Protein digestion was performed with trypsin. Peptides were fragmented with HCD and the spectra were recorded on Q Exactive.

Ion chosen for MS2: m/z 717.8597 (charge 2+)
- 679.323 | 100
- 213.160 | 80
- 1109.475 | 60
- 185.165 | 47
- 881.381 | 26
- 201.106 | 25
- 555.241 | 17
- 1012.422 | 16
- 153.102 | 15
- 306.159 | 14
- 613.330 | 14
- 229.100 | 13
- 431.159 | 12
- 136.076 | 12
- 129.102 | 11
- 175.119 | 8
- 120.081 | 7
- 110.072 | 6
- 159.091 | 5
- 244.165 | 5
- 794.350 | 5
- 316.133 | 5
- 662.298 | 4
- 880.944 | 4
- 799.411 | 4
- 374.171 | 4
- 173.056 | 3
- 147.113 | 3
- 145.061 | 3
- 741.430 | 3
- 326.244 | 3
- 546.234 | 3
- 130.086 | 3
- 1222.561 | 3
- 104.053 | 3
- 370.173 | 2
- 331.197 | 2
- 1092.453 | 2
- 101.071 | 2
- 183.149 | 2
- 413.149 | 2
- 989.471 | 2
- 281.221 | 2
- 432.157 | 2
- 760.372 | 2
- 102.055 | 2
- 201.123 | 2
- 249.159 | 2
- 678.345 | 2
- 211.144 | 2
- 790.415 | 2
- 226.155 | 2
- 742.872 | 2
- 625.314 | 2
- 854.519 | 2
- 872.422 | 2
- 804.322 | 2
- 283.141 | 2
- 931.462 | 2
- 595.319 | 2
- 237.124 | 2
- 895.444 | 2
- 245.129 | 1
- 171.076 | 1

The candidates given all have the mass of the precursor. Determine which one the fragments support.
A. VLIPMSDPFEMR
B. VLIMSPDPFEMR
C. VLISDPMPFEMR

A (VLIPMSDPFEMR).

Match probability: 0.99
Peaks accounted for: 679.323: y5; 213.160: b2; 1109.475: y9; 185.165: a2; 881.381: y7; 201.106: internal PM-CO; 555.241: y9^2; 1012.422: y8; 306.159: y2; 229.100: internal PM; 431.159: internal PMSD; 175.119: y1; 120.081: Imm-F; 794.350: y6; 316.133: internal PMS; 662.298: y5-NH3; 374.171: internal PFE; 326.244: b3; 546.234: y9-H2O^2; 1222.561: y10; 104.053: Imm-M; 1092.453: y9-NH3; 183.149: internal IP-CO; 102.055: Imm-E; 211.144: internal IP; 245.129: internal PF